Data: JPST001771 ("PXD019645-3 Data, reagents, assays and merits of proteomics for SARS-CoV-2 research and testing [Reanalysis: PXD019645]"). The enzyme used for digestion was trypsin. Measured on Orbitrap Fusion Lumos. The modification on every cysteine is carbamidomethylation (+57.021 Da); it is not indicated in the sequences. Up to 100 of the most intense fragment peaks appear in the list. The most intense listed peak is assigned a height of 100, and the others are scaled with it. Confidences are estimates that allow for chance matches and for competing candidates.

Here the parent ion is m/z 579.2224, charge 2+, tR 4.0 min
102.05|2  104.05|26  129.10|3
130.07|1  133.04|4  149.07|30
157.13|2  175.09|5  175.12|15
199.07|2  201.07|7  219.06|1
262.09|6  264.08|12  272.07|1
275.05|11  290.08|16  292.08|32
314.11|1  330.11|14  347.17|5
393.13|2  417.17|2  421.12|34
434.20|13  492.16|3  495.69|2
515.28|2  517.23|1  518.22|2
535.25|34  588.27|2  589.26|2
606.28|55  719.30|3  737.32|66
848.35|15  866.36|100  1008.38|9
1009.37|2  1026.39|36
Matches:
* MCEMATSGDR (99%)
Molecular formula: C42H72N14O18S3
Bond coverage: 8 of 9
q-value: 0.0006
Neutral mass: 1156.430 Da
Order not shown by the fragments: G8-D9
What each peak is: 866.36 y8, 737.32 y7, 606.28 y6, 1026.39 y9, 535.25 y5, 421.12 b3, 292.08 b2, 104.05 Imm-M, 290.08 internal-CE, 175.12 y1, 848.35 y8-18, 434.20 y4, 264.08 a2, 1008.38 y9-18, 262.09 internal-CE-28, 347.17 y3, 133.04 Imm-C(cam), 492.16 internal-CEMA, 417.17 y4-17, 589.26 y6-17, 588.27 y6-18, 518.22 y5-17, 102.05 Imm-E, 393.13 a3, 1009.37 y9-17, 517.23 y5-18, 272.07 internal-CE-18